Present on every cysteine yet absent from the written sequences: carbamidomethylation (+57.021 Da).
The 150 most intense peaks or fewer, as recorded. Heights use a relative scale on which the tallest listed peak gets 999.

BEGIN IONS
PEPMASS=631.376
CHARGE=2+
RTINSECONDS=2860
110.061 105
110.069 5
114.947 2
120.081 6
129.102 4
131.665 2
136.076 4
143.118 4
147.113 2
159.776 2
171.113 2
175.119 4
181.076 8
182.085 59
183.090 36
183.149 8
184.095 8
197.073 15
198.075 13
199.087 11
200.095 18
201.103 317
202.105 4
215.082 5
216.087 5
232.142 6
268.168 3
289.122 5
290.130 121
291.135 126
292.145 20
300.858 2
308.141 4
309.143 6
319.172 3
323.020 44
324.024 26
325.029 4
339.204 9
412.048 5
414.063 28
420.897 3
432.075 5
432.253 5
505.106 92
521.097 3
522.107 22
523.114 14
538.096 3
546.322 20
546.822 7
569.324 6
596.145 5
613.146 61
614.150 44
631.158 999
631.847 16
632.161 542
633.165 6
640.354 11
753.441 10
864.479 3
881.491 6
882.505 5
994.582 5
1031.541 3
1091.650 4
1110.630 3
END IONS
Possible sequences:
1) GLPLQLAHLGSR [0.90]
PTMs: none | Elemental formula: C56H96N18O15 | Explained intensity: 3% | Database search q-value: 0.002 | Cleavage: one end was not made by the enzyme | Stretches of unproven order: G1-L2, G10-S11
Peak identities:
- y10++, 546.32
- y6, 640.35
- y7, 753.44
- y10++ isotope, 546.82
- y8, 881.49
- y5, 569.32
- y4, 432.25
- immonium H, 110.07
- y9, 994.58
- a2, 143.12
- y1, 175.12
- y10, 1091.65
- y3, 319.17
- b3, 268.17
- y8-NH3, 864.48
- b2, 171.11

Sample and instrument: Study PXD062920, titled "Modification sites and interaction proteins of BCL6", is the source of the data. organism=Homo sapiens. The sample: material: BCL6 immunocomplex gel band; extract: BCL6 immunoprecipitation, in-gel trypsin digest; treatment: bait: BCL6. Enzymatic digestion was performed using trypsin. Acquisition details: instrument Orbitrap Fusion Lumos, fragmentation HCD.